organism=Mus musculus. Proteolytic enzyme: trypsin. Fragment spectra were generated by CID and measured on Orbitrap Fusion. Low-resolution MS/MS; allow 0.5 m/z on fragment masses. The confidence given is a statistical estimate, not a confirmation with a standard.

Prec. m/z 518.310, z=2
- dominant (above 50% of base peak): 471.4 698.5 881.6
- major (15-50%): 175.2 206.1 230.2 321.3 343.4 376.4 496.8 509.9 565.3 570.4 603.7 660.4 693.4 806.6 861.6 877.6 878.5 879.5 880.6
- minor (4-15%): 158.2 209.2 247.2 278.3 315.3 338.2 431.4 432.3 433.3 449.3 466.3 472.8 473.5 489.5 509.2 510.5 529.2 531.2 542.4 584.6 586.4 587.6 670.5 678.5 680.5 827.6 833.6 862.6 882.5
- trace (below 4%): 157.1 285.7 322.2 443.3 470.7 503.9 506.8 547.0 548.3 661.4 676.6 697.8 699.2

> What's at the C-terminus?
That is arginine (R).

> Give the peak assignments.
y1 +R = 175.2; y2 +Y = 338.2; y4 +AG = 466.3; y5 +V = 565.3; y6 +L = 678.5; b2 +[TMT6plex]-QL = 471.4; b3 +V = 570.4; b5 +AG = 698.5; b6 +Y = 861.6; y1-H2O = 157.1; y1-NH3 = 158.2; y4-NH3 = 449.3; y5-NH3 = 548.3; y6-H2O = 660.4; b5-H2O = 680.5; a2 = 443.3; a3 = 542.4; a5 = 670.5; precursor-H2O++ = 509.2; b6 iso1 = 862.6

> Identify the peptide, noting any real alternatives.
[TMT6plex]-QLVAGYR
Conf.: probable

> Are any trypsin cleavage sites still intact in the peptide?
None present.